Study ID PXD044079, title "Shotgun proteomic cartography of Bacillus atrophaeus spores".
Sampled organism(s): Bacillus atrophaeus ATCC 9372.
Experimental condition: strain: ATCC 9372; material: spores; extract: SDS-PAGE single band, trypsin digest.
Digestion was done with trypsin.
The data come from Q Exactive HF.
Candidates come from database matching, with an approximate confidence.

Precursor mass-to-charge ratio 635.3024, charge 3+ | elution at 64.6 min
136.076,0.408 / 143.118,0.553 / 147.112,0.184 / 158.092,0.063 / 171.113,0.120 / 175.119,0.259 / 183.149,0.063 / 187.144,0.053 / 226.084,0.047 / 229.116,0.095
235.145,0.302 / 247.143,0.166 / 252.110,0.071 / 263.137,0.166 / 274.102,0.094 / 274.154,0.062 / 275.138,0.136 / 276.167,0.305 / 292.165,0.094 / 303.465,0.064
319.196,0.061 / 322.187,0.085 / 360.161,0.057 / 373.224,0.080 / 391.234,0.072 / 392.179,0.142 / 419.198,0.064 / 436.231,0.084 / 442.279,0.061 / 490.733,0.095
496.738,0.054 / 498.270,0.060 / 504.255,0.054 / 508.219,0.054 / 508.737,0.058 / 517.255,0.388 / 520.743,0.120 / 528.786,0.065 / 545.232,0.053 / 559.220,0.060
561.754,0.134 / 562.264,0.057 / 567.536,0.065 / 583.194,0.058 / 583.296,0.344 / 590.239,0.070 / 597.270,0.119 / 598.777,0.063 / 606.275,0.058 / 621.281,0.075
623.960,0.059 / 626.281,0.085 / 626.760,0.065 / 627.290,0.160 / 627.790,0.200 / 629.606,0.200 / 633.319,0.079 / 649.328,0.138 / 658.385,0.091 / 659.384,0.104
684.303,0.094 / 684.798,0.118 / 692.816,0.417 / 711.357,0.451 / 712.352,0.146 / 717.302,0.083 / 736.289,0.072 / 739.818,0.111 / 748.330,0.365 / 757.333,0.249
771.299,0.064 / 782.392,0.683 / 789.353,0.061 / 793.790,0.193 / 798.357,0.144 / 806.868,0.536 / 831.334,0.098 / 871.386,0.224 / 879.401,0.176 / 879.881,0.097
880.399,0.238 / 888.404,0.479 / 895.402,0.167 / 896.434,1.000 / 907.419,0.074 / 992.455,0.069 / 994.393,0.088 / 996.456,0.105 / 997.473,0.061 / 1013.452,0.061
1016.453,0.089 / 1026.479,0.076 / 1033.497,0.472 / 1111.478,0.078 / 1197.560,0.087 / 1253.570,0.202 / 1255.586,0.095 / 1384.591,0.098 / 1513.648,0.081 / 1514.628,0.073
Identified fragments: 175.119: y1 +R | 322.187: y2 +F | 436.231: y3 +N | 583.296: y4 +F | 711.357: y5 +Q | 782.392: y6 +A | 896.434: y7 +N | 1033.497: y8 +H | 517.255: y8++ | 598.777: y9++ +Y | 1253.570: y10 +G | 627.290: y10++ | 692.816: y11++ +M | 1513.648: y12 +E | 757.333: y12++ | 806.868: y13++ +V | 888.404: y14++ +Y | 292.165: b2 +KY | 391.234: b3 +V | 871.386: b7 | 561.754: b9++ +HN | 597.270: b10++ +A | 158.092: y1-NH3 | 419.198: y3-NH3 | 879.401: y7-NH3 | 1016.453: y8-NH3 | 508.737: y8-NH3++ | 684.303: y11-NH3++ | 748.330: y12-H2O++ | 798.357: y13-NH3++ | 879.881: y14-NH3++ | 274.154: b2-H2O | 275.138: b2-NH3 | 373.224: b3-H2O | 229.116: internal VE | 235.145: internal YV-CO | 252.110: internal HN | 263.137: internal YV | 392.179: internal YVE | 136.076: Y immonium | 627.790: y10++ isotope
Sequence: KYVEMGYHNAQFNFR [0.99]
Modifications: none; Calculated monoisotopic mass: 1902.8835 Da; Error: +1.0 ppm; Intensity explained: 61%; Bond coverage: 14 of 14; Protein: CotJC protein (BATR1942_10415, A0ABM5LYM1); Protein positions: 219-233